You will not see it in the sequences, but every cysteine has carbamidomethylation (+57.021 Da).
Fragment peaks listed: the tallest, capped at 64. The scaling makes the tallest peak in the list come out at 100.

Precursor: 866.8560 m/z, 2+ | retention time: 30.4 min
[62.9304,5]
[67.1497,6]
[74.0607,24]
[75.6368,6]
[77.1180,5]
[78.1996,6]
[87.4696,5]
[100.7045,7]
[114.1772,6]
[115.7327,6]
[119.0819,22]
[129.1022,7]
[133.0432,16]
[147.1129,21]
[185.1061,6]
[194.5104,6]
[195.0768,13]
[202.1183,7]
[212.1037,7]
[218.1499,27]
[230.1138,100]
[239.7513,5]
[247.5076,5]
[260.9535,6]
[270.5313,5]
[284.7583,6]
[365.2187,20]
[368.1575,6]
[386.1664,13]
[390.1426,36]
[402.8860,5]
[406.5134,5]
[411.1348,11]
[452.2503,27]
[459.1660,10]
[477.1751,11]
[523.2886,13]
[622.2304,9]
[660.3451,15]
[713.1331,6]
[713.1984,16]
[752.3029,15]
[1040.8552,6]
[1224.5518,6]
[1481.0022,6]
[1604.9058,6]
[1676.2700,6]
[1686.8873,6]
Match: TQCSYACSDHASFAK
Confidence: high
PTMs: only the fixed ones | Chemical formula: C71H105N21O26S2 | Calculated monoisotopic mass: 1731.6981 Da | Precursor mass error: -0.4 ppm | Cleavages seen: 9 of 14 | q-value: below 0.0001 | From protein: Peptide hydrolase (CNAG_04269, J9VWM8) | Residues: 330-344 | Taxon: Cryptococcus neoformans | Neutral mass: 1731.697 Da
Fragment assignments: {"a1": 74.0607, "y1-H2O": 129.1022, "Imm-C(cam)": 133.0432, "y1": 147.1129, "a2": 202.1183, "b2-H2O": 212.1037, "y2": 218.1499, "b2": 230.1138, "y3": 365.2187, "b3": 390.1426, "int. CSY": 411.1348, "y4": 452.2503, "b4-H2O": 459.1660, "b4": 477.1751, "y5": 523.2886, "b5-H2O": 622.2304, "y6": 660.3451, "y13 2+": 752.3029}

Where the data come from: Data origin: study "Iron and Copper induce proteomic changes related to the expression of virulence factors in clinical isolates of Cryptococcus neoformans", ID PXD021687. Sample from Cryptococcus neoformans VNI. Experimental condition: strain: clinical isolate 2807 (VNI); material: cytoplasmic protein extract of yeast cells; medium: minimal medium. The peptides come from proteins digested with trypsin. Which instrument? Q Exactive HF.